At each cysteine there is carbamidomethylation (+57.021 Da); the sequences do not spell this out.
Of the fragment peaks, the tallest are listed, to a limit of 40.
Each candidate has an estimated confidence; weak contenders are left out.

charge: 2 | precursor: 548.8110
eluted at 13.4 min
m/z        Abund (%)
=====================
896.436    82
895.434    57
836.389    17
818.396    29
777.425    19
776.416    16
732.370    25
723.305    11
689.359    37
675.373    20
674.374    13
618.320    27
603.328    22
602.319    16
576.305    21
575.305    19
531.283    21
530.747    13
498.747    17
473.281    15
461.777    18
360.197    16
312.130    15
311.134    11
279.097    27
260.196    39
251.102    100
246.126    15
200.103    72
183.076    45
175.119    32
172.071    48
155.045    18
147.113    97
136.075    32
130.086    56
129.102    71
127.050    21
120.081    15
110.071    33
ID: SSHAIALVGNK
ID confidence: 90%
PTMs: none
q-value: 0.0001
Measured neutral mass: 1095.607 Da
Peak labels: 147.113 y1+; 461.777 y9++; 312.130 b3+; 129.102 y1-H2O+; 130.086 y1-NH3+; 110.071 Imm-H

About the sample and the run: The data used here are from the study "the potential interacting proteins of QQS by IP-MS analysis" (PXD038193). Source species: Arabidopsis thaliana. The study looks for proteins that interact with QQS in Arabidopsis anthers at flower stages 12-15. Anthers from plants overexpressing tagged QQS (35S:QQS-Flag or 35S:QQS-GFP) and from wild type were immunoprecipitated with anti-FLAG or anti-GFP and analysed by MS. Wild type serves as the background control for each tag. The sample: material: anthers; time: flower stage 12-15; genotype: QQS overexpression (35S:QQS-Flag); extract: anti-FLAG immunoprecipitation. Proteins were proteolysed with trypsin. Data were collected with HCD fragmentation on LTQ.